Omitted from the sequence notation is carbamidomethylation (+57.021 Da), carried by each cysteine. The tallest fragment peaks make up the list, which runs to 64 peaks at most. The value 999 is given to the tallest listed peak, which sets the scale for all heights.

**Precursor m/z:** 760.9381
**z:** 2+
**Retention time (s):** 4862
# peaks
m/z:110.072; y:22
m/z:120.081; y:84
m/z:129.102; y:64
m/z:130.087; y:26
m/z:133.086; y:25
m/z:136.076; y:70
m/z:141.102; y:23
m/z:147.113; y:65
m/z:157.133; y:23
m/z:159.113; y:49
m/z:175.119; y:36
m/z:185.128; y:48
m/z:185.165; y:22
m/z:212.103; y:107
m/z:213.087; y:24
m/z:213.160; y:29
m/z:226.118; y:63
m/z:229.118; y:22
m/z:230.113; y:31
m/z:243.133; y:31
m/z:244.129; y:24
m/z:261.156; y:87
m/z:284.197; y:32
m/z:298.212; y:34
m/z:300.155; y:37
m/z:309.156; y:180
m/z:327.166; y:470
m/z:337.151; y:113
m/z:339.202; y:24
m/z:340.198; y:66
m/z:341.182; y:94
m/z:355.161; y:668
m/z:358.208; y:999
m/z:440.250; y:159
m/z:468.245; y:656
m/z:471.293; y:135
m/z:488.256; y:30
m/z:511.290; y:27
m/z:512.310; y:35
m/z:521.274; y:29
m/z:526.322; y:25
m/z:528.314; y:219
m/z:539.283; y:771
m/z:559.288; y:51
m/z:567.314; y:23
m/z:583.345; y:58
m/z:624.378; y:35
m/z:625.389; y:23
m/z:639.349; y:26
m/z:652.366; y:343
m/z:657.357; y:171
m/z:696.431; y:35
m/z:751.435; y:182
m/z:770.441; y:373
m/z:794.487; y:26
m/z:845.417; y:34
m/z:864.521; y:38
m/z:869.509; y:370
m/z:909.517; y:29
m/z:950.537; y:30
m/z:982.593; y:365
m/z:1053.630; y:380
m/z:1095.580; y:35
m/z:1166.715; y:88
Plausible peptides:
- (pyro)-QGSVLALVLEGLPNK [secure]
Chemical formula: C69H117N17O21
Monoisotopic mass: 1519.8610 Da
Precursor mass error: +0.4 ppm
Explained intensity: 87%
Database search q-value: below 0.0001
Source protein: Response regulator transcription factor (H16_A3043, Q0K7A3)
Precursor neutral mass: 1519.862 Da
Identified fragments:
129.102,y1-H2O
130.087,y1-NH3
147.113,y1
157.133,internal LA-CO
185.128,internal LA
185.165,internal VL-CO
212.103,internal PN
213.160,internal VL
243.133,internal LE
244.129,y2-NH3
261.156,y2
284.197,internal VLA
298.212,internal LAL
300.155,internal LEG
327.166,a4
337.151,b4-H2O
340.198,y3-H2O
341.182,y3-NH3
355.161,b4
358.208,y3
440.250,a5
468.245,b5
471.293,y4
511.290,y5-NH3
521.274,b6-H2O
528.314,y5
539.283,b6
639.349,y6-H2O
652.366,b7
657.357,y6
751.435,b8
770.441,y7
864.521,b9
869.509,y8
982.593,y9
1053.630,y10
1166.715,y11

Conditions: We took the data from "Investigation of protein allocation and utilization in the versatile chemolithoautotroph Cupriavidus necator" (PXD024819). The sample comes from Cupriavidus necator H16. Experimental condition: strain: H16 (DSM 428); genome: GCA_000009285.2; material: whole cells; setting: chemostat steady state; medium: minimal medium, ammonium limitation (fructose carbon source); dilution rate: 0.20 per hour. Proteins were cut into peptides with trypsin. Instrument: Q Exactive HF; fragmentation: HCD.